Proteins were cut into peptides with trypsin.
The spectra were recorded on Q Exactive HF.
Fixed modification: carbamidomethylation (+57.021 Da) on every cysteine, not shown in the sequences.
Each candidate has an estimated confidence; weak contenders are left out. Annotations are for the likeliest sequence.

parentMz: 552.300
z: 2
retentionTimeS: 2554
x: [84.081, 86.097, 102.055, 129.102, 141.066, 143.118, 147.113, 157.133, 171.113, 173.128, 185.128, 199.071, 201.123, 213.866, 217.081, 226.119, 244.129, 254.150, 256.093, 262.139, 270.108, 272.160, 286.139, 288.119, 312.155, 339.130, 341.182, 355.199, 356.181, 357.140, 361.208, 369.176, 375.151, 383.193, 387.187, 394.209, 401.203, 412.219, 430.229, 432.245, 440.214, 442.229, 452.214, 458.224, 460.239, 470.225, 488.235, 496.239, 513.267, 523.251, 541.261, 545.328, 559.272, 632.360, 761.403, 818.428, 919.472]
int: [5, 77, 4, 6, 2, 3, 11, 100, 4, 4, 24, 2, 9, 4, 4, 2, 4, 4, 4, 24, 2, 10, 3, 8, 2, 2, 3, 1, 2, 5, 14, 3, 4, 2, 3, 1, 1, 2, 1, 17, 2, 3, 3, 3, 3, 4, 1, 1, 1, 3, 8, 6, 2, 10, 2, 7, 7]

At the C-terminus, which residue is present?
That is lysine (K).

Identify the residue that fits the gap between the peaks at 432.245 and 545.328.
The peaks are 113.083 apart, matching leucine or isoleucine (L/I) with residue mass 113.084.

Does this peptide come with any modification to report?
No.

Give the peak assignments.
147.113 y1 +K; 262.139 y2 +D; 361.208 y3 +V; 432.245 y4 +A; 545.328 y5 +L; 632.360 y6 +S; 761.403 y7 +E; 818.428 y8 +G; 919.472 y9 +T; 460.239 y9^2; 185.128 b2 +AI; 559.272 b6; 129.102 y1-H2O; 244.129 y2-H2O; 401.203 y8-NH3^2; 541.261 b6-H2O; 157.133 a2; 143.118 internal AV-CO; 171.113 internal AV; 173.128 internal SL-CO; 199.071 internal ES-H2O; 201.123 internal SL; 217.081 internal ES; 254.150 internal ITG-H2O; 270.108 internal TGE-H2O; 272.160 internal ITG; 286.139 internal AVD; 288.119 internal TGE; 375.151 internal TGES; 387.187 internal GESL; 84.081 imm. K-NH3; 86.097 imm. L/I; 102.055 imm. E

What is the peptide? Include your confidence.
AITGESLAVDK (prob. 0.99)

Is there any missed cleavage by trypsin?
No missed sites.